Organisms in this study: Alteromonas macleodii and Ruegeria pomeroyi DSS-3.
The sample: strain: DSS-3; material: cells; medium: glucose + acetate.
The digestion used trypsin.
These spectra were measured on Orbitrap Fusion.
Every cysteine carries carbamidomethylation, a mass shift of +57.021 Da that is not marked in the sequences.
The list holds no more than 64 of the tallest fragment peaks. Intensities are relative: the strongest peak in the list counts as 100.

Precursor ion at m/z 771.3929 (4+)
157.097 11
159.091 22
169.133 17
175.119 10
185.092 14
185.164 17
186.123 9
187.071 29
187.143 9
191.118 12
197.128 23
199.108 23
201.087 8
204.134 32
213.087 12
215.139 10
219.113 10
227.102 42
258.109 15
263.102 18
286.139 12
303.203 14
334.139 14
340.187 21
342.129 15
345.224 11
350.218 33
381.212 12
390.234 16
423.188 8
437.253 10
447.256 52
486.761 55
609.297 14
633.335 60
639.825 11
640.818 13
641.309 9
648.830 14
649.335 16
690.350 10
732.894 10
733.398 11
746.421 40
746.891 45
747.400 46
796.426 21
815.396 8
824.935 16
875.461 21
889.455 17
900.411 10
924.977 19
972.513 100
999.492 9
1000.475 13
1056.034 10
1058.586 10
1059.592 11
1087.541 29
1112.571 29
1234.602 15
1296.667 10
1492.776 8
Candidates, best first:
- IVHSGDFKLDPSPVVGEAFDPELWGSVGK (0.99)
Chemical formula: C142H212N34O43
Theoretical neutral mass: 3081.5448 Da
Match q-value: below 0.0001
Neutral mass: 3081.542 Da
Order not shown by the fragments: I1-H3, G5-D6, F7-D10, P11-S12, P13-V14, G28-K29
Ion assignments:
y2: 204.134
y3: 303.203
y4: 390.234
y5: 447.256
y6: 633.335
y7: 746.421
y8: 875.461
y9: 972.513
y9(2+): 486.761
y10: 1087.541
y11: 1234.602
b3: 350.218
b4: 437.253
b6: 609.297
b10: 1112.571
b12: 1296.667
b12(2+): 648.830
b14: 1492.776
b14(2+): 746.891
b15(2+): 796.426
b16(2+): 824.935
b17(2+): 889.455
b18(2+): 924.977
b20(2+): 1056.034
y2-18: 186.123
b12-18(2+): 639.825
a2: 185.164
int(VG): 157.097
int(PV-28): 169.133
int(PS): 185.092
int(GE): 187.071
int(AF-28): 191.118
int(PV): 197.128
int(PE-28): 199.108
int(EA): 201.087
int(DP): 213.087
int(AF): 219.113
int(PE): 227.102
int(GEA): 258.109
int(DF): 263.102
int(VGE): 286.139
int(AFD): 334.139
int(PEL): 340.187
int(DPE): 342.129
int(PSPV): 381.212
imm W: 159.091
b12(2+) isotope: 649.335